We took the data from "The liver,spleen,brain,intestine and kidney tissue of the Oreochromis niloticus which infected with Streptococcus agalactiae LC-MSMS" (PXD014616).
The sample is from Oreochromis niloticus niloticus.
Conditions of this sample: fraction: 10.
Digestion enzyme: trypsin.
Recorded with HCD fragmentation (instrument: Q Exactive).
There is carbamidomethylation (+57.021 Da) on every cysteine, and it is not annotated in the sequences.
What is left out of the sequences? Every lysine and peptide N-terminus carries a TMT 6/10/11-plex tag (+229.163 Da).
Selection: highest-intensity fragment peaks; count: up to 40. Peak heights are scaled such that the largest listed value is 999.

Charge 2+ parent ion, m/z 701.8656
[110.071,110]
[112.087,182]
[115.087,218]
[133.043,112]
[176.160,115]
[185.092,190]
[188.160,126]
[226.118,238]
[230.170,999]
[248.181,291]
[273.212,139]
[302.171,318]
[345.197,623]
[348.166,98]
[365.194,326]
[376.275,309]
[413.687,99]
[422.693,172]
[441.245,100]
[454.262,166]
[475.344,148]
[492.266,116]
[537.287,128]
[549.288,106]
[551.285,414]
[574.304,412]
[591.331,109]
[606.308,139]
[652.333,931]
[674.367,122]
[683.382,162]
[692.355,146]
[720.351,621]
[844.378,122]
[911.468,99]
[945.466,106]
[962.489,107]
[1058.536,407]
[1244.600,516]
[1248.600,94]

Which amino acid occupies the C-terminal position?
V, that is, valine.

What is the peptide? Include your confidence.
1. DFGGNPQRPSV (99%)

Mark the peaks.
m/z 230.170: intact tag
m/z 345.197: b1
m/z 720.351: b5
m/z 551.285: b8 2+
m/z 1058.536: y10
m/z 302.171: y3
m/z 112.087: R-NH3 immonium
m/z 683.382: y6
m/z 692.355: a5
m/z 606.308: b4
m/z 492.266: b2
m/z 945.466: b7
m/z 549.288: b3
m/z 441.245: y4-NH3
m/z 911.468: y9

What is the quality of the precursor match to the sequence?
From the calculated m/z, 701.8675, an error of -2.7 ppm follows.

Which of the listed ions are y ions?
y3, y6, y9 and y10.

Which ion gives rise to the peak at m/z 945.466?
m/z 945.466 is due to b7, that is, the first 7 residues (DFGGNPQ), charge 1+.

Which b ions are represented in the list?
b1, b2, b3, b4, b5, b7 and b8.